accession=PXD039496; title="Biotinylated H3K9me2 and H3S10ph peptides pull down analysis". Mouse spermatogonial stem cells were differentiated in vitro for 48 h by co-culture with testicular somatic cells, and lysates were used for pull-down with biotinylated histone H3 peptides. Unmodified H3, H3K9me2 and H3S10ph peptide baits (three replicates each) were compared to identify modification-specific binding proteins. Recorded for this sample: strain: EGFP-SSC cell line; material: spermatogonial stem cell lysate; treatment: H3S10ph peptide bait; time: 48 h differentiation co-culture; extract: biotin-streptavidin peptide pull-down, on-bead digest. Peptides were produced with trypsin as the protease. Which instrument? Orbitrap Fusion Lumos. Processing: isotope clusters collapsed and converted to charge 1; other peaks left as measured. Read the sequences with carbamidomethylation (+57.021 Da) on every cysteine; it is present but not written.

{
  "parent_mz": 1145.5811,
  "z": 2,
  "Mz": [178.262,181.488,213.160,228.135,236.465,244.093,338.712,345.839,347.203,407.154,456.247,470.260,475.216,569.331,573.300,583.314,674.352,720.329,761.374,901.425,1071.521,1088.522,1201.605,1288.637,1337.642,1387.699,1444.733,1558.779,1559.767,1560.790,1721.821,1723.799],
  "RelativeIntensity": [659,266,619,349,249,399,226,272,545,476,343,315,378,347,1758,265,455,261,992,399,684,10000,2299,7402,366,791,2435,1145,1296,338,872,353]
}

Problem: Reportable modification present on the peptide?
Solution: Nope.

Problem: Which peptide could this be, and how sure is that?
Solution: VLLNEYNGVSLPTESTPEATR (confidence 99%)

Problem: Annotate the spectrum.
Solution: 213.160 = b2+, 228.135 = internal LN, 244.093 = internal NE, 347.203 = y3+, 407.154 = internal NEY, 470.260 = internal LLNE, 569.331 = b5+, 573.300 = y5+, 674.352 = y6+, 761.374 = y7+, 1088.522 = y10+, 1201.605 = y11+, 1288.637 = y12+, 1387.699 = y13+, 1444.733 = y14+, 1558.779 = y15+, 1721.821 = y16+

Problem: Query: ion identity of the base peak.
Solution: The m/z 1088.522 peak is y10+, meaning the last 10 residues (PTESTPEATR), charge 1+.